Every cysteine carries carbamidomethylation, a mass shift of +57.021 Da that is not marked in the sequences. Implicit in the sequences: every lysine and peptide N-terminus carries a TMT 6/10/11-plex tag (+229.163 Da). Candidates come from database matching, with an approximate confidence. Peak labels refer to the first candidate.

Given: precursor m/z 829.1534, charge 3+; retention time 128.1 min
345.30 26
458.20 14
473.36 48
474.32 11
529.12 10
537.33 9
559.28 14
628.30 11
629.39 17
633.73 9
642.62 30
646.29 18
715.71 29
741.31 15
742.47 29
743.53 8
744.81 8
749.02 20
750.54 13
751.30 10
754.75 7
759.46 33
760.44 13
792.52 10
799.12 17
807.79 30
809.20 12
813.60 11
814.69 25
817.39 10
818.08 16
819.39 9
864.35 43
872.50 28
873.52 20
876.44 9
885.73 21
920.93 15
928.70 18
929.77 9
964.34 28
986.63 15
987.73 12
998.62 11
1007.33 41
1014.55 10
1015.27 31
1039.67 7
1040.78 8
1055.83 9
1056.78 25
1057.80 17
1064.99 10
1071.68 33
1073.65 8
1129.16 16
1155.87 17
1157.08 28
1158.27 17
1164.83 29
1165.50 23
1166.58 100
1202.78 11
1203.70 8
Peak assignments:
  473.36 y2
  629.39 y3
  742.47 y4
  928.70 y6
  1056.78 y7
  1155.87 y8
  642.62 y9²⁺
  750.54 y11²⁺
  807.79 y12²⁺
  864.35 y13²⁺
  964.34 y15²⁺
  1014.55 y16²⁺
  345.30 b1
  458.20 b2
  559.28 b3
  646.29 b4
  759.46 b5
  986.63 b7
  1073.65 b8
  1202.78 b9
  715.71 b11²⁺
  1007.33 b16²⁺
  1055.83 b17²⁺
  1039.67 y7-NH3
  628.30 b4-H2O
  872.50 b6 or b14²⁺
  474.32 y2 iso1
  743.53 y4 iso1
  760.44 b5 iso1
  929.77 y6 iso1
  987.73 b7 iso1
  1057.80 y7 iso1
  1203.70 b9 iso1
Match: DITSIINSEQVQSVLRPK 99%
Chemical formula: C103[13C]8H191N27[15N]2O34
Precursor error: +2.7 ppm
Intensity explained: 53%
Backbone bonds with an ion: 16 of 17
Protein match: 60S ribosomal protein L4-B (PAPYR_3199, A0ABQ8UQ40)
Species: Paratrimastix pyriformis
Precursor neutral mass: 2484.438 Da
Termini: one end was not made by the enzyme
Residues the ladder does not order: S13-V14

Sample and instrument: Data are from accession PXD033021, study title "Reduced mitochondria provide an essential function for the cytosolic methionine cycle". The specimen is from Paratrimastix pyriformis. The peptides result from digestion with trypsin. Fragmentation by CID; spectra measured on Orbitrap Fusion. Fragments were measured at unit resolution, so match them within 0.5 m/z.